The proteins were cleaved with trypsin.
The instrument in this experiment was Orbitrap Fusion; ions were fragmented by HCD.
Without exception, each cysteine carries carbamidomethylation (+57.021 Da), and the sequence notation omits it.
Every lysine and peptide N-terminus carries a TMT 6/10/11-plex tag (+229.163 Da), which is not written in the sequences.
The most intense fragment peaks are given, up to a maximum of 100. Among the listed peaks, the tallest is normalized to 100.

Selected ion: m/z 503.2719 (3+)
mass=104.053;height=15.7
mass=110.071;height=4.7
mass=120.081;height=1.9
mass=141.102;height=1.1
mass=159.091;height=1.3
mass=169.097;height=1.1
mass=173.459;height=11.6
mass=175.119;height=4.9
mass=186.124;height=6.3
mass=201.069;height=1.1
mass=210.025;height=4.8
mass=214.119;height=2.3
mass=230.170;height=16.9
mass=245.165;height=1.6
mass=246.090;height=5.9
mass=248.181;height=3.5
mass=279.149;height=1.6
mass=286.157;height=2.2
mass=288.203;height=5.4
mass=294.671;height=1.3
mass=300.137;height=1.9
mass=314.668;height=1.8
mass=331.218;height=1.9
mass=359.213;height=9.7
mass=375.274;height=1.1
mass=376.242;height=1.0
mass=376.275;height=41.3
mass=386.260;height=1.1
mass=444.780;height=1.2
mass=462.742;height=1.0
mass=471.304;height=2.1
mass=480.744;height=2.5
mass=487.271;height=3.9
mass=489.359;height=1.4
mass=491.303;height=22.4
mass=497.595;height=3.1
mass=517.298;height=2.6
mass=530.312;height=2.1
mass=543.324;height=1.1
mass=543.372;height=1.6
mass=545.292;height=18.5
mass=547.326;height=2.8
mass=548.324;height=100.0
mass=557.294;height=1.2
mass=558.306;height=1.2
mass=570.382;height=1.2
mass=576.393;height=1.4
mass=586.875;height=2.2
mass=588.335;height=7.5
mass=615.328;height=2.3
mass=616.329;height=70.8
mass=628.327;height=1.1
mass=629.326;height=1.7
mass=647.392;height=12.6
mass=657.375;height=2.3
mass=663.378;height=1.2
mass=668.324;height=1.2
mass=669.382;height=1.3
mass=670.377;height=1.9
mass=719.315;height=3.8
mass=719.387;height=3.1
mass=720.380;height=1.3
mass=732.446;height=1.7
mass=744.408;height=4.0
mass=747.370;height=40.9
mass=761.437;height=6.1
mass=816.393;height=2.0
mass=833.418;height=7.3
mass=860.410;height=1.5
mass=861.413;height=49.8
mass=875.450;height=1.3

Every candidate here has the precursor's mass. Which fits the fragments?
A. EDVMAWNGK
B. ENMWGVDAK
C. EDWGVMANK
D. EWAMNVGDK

Answer: D

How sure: confident, 99%
Labelled peaks:
- imm. M, 104.053
- imm. W, 159.091
- int(NV-CO), 186.124
- int(NV), 214.119
- whole tag, 230.170
- int(MN), 246.090
- a1, 331.218
- b1, 359.213
- y1, 376.275
- y2, 491.303
- p-NH3(3+), 497.595
- a2, 517.298
- y3-H2O, 530.312
- b2, 545.292
- y3, 548.324
- a3, 588.335
- b3, 616.329
- y4, 647.392
- y5-NH3, 744.408
- b4, 747.370
- y5, 761.437
- a5, 833.418
- b5, 861.413
- y6-NH3, 875.450